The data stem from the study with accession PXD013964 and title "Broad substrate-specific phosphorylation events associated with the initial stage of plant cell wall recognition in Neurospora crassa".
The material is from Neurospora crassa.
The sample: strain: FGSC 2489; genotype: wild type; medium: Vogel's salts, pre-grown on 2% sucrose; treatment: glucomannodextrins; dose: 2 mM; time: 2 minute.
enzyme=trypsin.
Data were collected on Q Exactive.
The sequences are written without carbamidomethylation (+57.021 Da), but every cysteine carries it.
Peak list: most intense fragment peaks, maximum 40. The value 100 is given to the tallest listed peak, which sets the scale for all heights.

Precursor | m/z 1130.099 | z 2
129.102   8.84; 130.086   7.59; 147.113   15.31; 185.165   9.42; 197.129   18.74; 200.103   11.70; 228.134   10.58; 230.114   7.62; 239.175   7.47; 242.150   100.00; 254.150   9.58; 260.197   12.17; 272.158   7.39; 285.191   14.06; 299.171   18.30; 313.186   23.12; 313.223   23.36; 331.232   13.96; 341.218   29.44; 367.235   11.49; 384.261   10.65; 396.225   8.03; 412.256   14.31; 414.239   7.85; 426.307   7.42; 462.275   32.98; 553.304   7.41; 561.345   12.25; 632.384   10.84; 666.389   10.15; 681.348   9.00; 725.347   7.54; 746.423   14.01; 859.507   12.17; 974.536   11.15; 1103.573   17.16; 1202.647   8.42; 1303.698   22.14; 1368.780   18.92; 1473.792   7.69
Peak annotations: {"147.11": "y1", "260.20": "y2", "331.23": "y3", "462.28": "y4", "561.35": "y5", "632.38": "y6", "746.42": "y7", "859.51": "y8", "974.54": "y9", "1103.57": "y10", "1202.65": "y11", "1303.70": "y12", "1473.79": "y14", "242.15": "b3", "341.22": "b4", "412.26": "b5", "129.10": "y1-H2O", "130.09": "y1-NH3", "313.22": "y3-H2O", "384.26": "a5", "228.13": "int(IN)", "230.11": "int(ATG)", "299.17": "int(INA)"}
Best match: GALVATGESGITVEDINAVMAIK 99%
Mods: none; Formula: C97H167N25O34S; Matched intensity: 69%; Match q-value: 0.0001; Protein: NADP-specific glutamate dehydrogenase (gdh, P00369); Location: 253-275; Organism: Neurospora crassa; Observed mass: 2258.183 Da